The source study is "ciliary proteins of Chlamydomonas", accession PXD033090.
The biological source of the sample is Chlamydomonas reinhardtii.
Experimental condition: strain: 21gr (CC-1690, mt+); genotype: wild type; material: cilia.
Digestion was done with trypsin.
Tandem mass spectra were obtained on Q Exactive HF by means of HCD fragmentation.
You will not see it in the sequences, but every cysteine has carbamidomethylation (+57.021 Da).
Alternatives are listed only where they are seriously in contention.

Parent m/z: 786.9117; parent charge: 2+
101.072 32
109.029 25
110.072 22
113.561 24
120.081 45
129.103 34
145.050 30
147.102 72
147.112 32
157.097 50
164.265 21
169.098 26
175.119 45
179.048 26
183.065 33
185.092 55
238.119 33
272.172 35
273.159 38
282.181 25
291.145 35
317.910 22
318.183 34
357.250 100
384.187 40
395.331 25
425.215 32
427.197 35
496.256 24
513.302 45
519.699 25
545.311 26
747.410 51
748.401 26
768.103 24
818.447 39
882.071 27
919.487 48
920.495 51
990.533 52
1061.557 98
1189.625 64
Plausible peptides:
1. SPAQQAATASFAGLPR [secure, 99%]
Modifications: none | Calculated mass: 1571.8056 Da | Mass error: +2.1 ppm | Bond coverage: 9 of 15 | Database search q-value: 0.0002 | Source protein: Uncharacterized protein (CHLRE_08g375050v5, A8IZF3) | Protein positions: 271-286 | Species: Chlamydomonas reinhardtii | Neutral mass: 1571.809 Da
Peaks accounted for:
mz,ion
101.072,imm Q
120.081,imm F
157.097,a2
169.098,internal PA
175.119,y1
185.092,b2
238.119,b3-H2O
272.172,y2
384.187,b4
425.215,internal PAQQ
747.410,y7
818.447,y8
919.487,y9
920.495,y9 M+1
990.533,y10
1061.557,y11
1189.625,y12